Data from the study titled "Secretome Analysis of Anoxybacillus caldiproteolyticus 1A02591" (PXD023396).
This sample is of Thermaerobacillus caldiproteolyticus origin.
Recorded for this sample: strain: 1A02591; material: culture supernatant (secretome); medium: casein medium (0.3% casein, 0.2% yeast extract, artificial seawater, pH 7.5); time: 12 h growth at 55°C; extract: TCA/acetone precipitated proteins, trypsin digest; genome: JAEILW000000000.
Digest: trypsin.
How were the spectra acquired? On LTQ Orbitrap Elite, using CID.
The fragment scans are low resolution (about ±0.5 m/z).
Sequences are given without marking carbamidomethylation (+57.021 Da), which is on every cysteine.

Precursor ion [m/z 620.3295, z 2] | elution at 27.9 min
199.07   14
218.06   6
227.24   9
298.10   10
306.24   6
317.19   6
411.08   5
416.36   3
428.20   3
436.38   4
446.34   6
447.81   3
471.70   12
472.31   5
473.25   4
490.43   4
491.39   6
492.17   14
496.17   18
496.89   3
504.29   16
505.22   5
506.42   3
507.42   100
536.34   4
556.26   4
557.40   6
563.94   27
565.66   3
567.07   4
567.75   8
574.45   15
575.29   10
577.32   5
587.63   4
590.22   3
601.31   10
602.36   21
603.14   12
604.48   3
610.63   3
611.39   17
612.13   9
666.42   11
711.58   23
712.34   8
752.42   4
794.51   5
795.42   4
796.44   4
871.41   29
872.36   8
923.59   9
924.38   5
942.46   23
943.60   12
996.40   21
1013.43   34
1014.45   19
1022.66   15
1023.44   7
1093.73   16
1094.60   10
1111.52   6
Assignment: LLAACHQEVAK, probability 0.99
Theoretical neutral mass: 1238.6441 Da | Precursor mass error: +0.2 ppm | From protein: Methionine aminopeptidase (map, A0A7V9Z8L2) | Residues: 19-29 | Organism: Thermaerobacillus caldiproteolyticus | Precursor neutral mass: 1238.644 Da
What each peak is:
218.06: y2
317.19: y3
446.34: y4
574.45: y5
711.58: y6
871.41: y7
436.38: y7++
942.46: y8
1013.43: y9
507.42: y9++
563.94: y10++
227.24: b2
298.10: b3
666.42: b6
794.51: b7
923.59: b8
1022.66: b9
1093.73: b10
556.26: y5-H2O
557.40: y5-NH3
199.07: a2
611.39: prec-H2O++
872.36: y7 13C
943.60: y8 13C
1014.45: y9 13C
1094.60: b10 13C